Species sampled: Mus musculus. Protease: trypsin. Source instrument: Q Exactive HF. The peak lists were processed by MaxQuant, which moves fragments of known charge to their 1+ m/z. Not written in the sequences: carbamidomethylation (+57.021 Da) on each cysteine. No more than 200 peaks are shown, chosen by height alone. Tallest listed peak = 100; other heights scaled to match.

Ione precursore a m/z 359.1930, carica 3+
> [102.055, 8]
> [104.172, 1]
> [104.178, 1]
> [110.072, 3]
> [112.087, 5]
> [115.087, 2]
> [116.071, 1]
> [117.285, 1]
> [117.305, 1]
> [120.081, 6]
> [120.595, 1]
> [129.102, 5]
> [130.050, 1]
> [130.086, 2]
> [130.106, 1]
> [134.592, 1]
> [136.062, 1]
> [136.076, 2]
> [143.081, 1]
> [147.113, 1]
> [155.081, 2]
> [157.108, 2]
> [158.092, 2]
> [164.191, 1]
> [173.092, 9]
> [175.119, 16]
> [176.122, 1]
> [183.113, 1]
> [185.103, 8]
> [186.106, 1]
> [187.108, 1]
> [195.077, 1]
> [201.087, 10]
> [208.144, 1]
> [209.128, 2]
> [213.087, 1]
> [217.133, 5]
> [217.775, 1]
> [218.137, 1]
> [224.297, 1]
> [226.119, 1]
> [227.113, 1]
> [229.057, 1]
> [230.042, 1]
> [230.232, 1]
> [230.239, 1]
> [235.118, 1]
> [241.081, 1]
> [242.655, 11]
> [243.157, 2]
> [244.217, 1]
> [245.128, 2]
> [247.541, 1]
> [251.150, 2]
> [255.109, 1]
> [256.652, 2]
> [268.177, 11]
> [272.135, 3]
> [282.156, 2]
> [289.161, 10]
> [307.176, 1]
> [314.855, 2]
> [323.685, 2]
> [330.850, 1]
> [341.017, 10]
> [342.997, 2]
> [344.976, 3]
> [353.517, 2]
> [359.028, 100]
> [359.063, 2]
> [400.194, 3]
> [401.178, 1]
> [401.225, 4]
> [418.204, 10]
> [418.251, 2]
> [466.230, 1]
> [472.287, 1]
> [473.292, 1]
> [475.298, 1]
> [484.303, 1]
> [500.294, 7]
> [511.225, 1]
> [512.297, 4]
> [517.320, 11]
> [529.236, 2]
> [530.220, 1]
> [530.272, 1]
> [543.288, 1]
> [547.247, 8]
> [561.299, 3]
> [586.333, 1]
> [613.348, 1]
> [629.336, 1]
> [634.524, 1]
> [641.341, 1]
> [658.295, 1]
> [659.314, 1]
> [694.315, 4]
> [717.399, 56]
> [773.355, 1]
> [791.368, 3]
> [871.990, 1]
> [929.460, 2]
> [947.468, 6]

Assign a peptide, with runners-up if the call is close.
1) KRPFEENR [99%]

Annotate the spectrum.
| m/z | ion |
|---|---|
| 175.119 | y1+ |
| 289.161 | y2+ |
| 418.204 | y3+ |
| 547.247 | y4+ |
| 694.315 | y5+ |
| 791.368 | y6+ |
| 947.468 | y7+ |
| 157.108 | y1-H2O+ |
| 158.092 | y1-NH3+ |
| 272.135 | y2-NH3+ |
| 400.194 | y3-H2O+ |
| 401.178 | y3-NH3+ |
| 529.236 | y4-H2O+ |
| 530.220 | y4-NH3+ |
| 773.355 | y6-H2O+ |
| 929.460 | y7-H2O+ |
| 268.177 | b2-NH3+ |
| 134.592 | b2-NH3++ |
| 512.297 | b4-NH3+ |
| 256.652 | b4-NH3++ |
| 641.341 | b5-NH3+ |
| 353.517 | p-NH3+++ |
| 530.272 | RPFE internal |
| 102.055 | imm. E |
| 112.087 | imm. R-NH3 |
| 120.081 | imm. F |
| 176.122 | y1+ isotope |

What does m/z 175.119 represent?
The ion at m/z 175.119 is y1+, corresponding to the last residue (R), charge 1+.

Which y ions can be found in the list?
y1, y2, y3, y4, y5, y6 and y7.